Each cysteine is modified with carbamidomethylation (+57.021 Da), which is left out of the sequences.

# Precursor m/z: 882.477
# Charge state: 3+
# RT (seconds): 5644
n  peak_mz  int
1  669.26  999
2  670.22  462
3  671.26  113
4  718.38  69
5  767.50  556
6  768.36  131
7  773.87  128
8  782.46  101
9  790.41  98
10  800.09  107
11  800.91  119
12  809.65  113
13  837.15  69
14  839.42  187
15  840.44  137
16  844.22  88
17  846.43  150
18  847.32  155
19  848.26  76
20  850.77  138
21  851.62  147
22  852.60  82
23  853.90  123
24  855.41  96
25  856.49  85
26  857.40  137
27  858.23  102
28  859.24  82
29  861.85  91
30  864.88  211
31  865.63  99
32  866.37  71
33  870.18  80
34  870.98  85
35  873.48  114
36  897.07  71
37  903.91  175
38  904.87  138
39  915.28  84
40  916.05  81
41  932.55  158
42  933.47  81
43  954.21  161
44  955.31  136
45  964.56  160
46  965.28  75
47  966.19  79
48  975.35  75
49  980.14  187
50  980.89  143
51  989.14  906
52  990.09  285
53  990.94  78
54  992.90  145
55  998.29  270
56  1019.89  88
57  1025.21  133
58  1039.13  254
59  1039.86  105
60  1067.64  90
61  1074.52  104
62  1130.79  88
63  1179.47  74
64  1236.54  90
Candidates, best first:
1. ELKN(+0.98)GSLFEADFILLDGIPANVIR [more likely than not]
Explained peaks: 669.26 y6, 782.46 y7, 839.42 y8, 1067.64 y10, 846.43 b15^2, 903.91 b16^2, 932.55 b17^2, 989.14 b18^2, 1179.47 b22^2, 670.22 y6 M+1

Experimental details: Proteins were proteolysed with trypsin. Frag. method: CID. Expect fragment mass errors of up to 0.5 m/z.